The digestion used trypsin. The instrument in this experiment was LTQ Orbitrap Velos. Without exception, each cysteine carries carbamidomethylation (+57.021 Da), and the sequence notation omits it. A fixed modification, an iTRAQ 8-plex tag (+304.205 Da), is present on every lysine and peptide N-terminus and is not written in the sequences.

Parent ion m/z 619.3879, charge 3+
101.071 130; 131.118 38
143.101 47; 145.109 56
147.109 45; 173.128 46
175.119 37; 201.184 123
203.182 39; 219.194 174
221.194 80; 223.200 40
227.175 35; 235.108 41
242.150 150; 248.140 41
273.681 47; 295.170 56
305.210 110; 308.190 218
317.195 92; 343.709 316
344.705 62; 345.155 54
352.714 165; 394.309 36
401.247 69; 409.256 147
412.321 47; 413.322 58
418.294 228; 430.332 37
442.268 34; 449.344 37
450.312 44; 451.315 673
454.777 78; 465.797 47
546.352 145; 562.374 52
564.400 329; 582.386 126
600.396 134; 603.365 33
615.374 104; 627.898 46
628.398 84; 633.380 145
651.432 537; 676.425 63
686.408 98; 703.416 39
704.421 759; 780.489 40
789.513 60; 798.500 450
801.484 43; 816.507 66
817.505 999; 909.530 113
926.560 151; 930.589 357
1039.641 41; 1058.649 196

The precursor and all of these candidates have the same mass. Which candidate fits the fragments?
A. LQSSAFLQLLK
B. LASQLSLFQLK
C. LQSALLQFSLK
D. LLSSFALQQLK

Selected: C, LQSALLQFSLK. Matched b and y ions by option: 5 for A, 6 for B, 13 for C and 3 for D.

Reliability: 99%
Identified fragments: 817.505 b5, 704.421 b4, 451.315 y1, 651.432 y3, 798.500 y4, 930.589 b6, 564.400 y2, 418.294 b1, 1058.649 b7, 926.560 y5, 242.150 int(LQ), 546.352 b2, 633.380 b3, 101.071 imm(Q), 909.530 y5-NH3, 305.210 tag ion, 615.374 b3-H2O, 686.408 b4-H2O, 454.777 y5-H2O²⁺, 676.425 a4, 789.513 a5, 1039.641 y6, 235.108 int(FS), 780.489 y4-H2O, 227.175 int(LL)